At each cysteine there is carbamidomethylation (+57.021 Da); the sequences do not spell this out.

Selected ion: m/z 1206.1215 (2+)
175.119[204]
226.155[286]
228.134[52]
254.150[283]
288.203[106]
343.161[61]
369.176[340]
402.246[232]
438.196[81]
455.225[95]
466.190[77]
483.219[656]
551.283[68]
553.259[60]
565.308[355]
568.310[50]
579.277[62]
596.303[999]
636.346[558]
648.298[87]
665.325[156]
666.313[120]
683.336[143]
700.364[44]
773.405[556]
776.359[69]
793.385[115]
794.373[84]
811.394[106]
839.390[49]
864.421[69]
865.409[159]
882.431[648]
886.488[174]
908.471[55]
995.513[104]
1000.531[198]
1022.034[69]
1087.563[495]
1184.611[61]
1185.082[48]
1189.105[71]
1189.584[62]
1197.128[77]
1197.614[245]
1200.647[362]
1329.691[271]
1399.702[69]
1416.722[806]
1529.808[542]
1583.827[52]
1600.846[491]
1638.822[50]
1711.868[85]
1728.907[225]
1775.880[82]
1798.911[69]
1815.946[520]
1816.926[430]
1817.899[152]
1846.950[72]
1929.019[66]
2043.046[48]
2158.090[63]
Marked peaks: {"y1+": 175.12, "a2+": 226.16, "int(NL)": 228.13, "b2+": 254.15, "y2+": 288.20, "int(LDN)": 343.16, "b3+": 369.18, "y3+": 402.25, "a4+": 455.23, "b4-NH3+": 466.19, "b4+": 483.22, "y4+": 565.31, "a5+": 568.31, "b5-NH3+": 579.28, "b5+": 596.30, "y5+": 636.35, "b6-H2O+": 665.33, "b6-NH3+": 666.31, "b6+": 683.34, "y6+": 773.41, "b7-H2O+": 793.39, "b7-NH3+": 794.37, "b7+": 811.39, "b8-H2O+": 864.42, "b8-NH3+": 865.41, "b8+": 882.43, "y7+": 886.49, "y16++": 908.47, "b9+": 995.51, "y8+": 1000.53, "y18++": 1022.03, "y9+": 1087.56, "p-NH3++": 1197.61, "y10+": 1200.65, "y11+": 1329.69, "y12-NH3+": 1399.70, "y12+": 1416.72, "y13+": 1529.81, "y14-NH3+": 1583.83, "y14+": 1600.85, "b15+": 1638.82, "y15-NH3+": 1711.87, "y15+": 1728.91, "b16+": 1775.88, "y16-NH3+": 1798.91, "y16+": 1815.95, "y17+": 1929.02, "y18+": 2043.05, "y19+": 2158.09}
Plausible peptides: {"(+26.02)-NLDNLSQALSELSNLHAYNLR": 0.50}
Neutral mass: 2410.228 Da

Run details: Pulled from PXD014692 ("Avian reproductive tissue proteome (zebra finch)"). This one is from Taeniopygia guttata. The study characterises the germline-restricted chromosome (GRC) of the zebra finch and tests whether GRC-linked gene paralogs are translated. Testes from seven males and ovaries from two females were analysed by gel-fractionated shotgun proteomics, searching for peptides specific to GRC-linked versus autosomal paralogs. Recorded for this sample: run type: fraction series; extract: RIPA buffer protein extract, SDS-PAGE in-gel tryptic digest. Peptides were produced with trypsin as the protease. The peptide ions were fragmented by HCD; the mass spectrometer was Q Exactive.